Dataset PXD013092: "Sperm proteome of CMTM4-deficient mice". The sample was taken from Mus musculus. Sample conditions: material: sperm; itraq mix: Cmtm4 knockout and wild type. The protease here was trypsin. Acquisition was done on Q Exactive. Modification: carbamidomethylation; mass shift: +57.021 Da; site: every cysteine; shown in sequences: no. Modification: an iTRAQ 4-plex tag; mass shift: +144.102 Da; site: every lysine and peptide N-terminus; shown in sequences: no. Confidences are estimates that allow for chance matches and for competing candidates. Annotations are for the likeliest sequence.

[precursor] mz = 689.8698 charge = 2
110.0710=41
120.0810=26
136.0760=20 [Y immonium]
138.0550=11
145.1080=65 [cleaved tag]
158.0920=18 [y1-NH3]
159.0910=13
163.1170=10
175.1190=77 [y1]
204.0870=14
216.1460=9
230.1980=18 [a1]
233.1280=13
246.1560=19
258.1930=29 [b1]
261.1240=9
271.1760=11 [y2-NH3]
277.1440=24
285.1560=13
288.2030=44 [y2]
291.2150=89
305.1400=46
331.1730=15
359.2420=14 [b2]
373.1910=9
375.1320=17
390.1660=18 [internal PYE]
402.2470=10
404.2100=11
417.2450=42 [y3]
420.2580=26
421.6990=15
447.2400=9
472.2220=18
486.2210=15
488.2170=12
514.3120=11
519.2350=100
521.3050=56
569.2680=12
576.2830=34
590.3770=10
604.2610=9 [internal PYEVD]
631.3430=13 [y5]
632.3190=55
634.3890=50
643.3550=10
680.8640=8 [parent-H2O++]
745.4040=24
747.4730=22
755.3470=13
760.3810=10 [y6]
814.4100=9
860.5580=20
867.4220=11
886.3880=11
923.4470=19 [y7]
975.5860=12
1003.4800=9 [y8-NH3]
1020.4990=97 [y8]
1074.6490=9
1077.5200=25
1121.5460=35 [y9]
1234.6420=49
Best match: LTPYEVDELR (0.99)
Mods: only the fixed ones; Calculated mass: 1377.7262 Da; Mass error: -0.8 ppm; Matched intensity: 35%; Cleavages seen: 8 of 9; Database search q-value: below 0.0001; From protein: Probable ATP-dependent RNA helicase DDX17 (Ddx17, Q501J6); Neutral mass: 1377.725 Da